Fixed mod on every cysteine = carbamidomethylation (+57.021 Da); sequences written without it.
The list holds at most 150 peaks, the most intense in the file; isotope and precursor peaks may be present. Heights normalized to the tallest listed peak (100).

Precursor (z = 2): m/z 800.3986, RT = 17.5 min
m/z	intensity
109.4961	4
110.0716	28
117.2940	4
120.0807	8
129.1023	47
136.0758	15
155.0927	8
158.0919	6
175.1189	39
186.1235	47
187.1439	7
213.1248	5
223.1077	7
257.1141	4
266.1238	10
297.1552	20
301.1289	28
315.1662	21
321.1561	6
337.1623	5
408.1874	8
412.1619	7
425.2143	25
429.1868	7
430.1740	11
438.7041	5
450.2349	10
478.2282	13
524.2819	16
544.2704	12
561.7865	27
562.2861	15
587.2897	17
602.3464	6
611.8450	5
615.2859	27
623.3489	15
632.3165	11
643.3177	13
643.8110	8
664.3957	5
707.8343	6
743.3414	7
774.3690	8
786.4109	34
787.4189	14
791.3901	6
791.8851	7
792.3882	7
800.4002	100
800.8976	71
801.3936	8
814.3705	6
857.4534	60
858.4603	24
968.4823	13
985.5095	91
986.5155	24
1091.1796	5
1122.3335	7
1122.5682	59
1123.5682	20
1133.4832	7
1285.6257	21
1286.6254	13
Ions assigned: 175.1189 is y1, 425.2143 is y3, 524.2819 is y4, 623.3489 is y5, 786.4109 is y6, 857.4534 is y7, 985.5095 is y8, 1122.5682 is y9, 561.7865 is y9²⁺, 1285.6257 is y10, 643.3177 is y10²⁺, 707.8343 is y11²⁺, 186.1235 is b2, 315.1662 is b3, 478.2282 is b4, 615.2859 is b5, 743.3414 is b6, 814.3705 is b7, 158.0919 is y1-NH3, 321.1561 is y2-NH3, 408.1874 is y3-NH3, 968.4823 is y8-NH3, 297.1552 is b3-H2O, 450.2349 is a4, 587.2897 is a5, 791.3901 is precursor-H2O²⁺, 791.8851 is precursor-NH3²⁺, 800.4002 is precursor²⁺, 266.1238 is internal-HQ, 301.1289 is internal-YH, 337.1623 is internal-HQA, 412.1619 is internal-EYH-H2O, 429.1868 is internal-YHQ, 430.1740 is internal-EYH, 110.0716 is imm. H, 136.0758 is imm. Y, 562.2861 is y9²⁺ iso1, 787.4189 is y6 iso1, 792.3882 is precursor-NH3²⁺ iso1, 800.8976 is precursor²⁺ iso1, 801.3936 is precursor²⁺ iso2, 858.4603 is y7 iso1, 986.5155 is y8 iso1, 1123.5682 is y9 iso1, 1286.6254 is y10 iso1
Putative peptide: GKEYHQAYVVSYR - very high, 99%
Calculated mass: 1598.7841 Da; Share of listed intensity explained: 86%; Backbone bonds with an ion: 10 of 12; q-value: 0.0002; From protein: Alpha-2-macroglobulin isoform X1 (LOC106612536, A0ABM3FAW8); Protein positions: 706-718; Observed mass: 1598.783 Da; Order not fixed by the main ion series: G1-K2, S11-Y12

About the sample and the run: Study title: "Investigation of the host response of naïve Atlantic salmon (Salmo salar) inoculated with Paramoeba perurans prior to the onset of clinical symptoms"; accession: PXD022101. The sample derives from Salmo salar. The digestion used trypsin. The spectra come from Q Exactive, and fragmentation was by HCD.